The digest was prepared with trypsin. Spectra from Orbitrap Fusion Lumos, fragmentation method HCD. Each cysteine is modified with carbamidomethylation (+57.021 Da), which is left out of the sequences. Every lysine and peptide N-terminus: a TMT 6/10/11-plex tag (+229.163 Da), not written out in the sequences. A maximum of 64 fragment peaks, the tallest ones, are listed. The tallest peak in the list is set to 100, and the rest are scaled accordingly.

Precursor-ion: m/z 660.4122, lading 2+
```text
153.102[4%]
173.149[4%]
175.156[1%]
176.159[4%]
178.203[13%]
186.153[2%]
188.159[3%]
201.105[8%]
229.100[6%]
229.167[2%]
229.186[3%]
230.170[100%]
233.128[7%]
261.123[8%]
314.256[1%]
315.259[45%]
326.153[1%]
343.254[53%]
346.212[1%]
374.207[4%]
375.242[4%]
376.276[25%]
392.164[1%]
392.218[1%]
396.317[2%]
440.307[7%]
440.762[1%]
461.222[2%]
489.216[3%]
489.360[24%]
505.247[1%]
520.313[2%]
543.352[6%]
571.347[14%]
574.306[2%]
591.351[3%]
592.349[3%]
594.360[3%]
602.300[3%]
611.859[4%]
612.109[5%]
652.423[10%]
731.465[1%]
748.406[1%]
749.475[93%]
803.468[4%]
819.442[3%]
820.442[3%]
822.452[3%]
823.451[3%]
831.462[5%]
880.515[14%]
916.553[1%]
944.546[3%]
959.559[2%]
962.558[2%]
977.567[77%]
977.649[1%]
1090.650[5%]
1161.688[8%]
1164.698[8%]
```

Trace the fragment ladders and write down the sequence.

The neutral mass is 1318.810 Da for the 2+ precursor at m/z 660.4122.

y series, read from the C-terminus, beginning at water plus a proton (19.018):
y1 376.276: +357.258 = K(+229.16)
y2 489.360: +113.084 = L/I
y3 652.423: +163.063 = Y
y4 749.475: +97.052 = P
y5 880.515: +131.040 = M
y6 977.567: +97.052 = P
Remaining mass between the last y ion and MH+: 342.25 = L/I with the terminal +229.16

The b ladder begins at 1.007 (a proton) and is read from the N-terminus:
b1 343.254: +342.247 = L/I with the terminal +229.16
b2 440.307: +97.053 = P
b3 571.347: +131.040 = M
b5 831.462: +260.115 = possibly L/I + M(+15.99), or P + Y
b6 944.546: +113.084 = L/I
Delta mass, final b ion to full peptide (MH+ minus water): 357.26 = K(+229.16)

The peptide LPMPYLK is the match, with a theoretical mass of 1318.809 Da. The mass differences alone cannot distinguish L from I.

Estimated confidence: 99%
Interpreted peaks: int. PM-CO 201.105; int. PM 229.100; tag ion 230.170; int. PY-CO 233.128; int. PY 261.123; a1 315.259; int. PMP 326.153; b1 343.254; int. PYL 374.207; y4++ 375.242; y1 376.276; int. MPY 392.164; b2 440.307; y5++ 440.762; int. PMPY 489.216; y2 489.360; int. MPYL 505.247; a3 543.352; b3 571.347; int. PMPYL 602.300; y3 652.423; y4-H2O 731.465; y4 749.475; a5 803.468; b5 831.462; y5 880.515; a6 916.553; b6 944.546; y6 977.567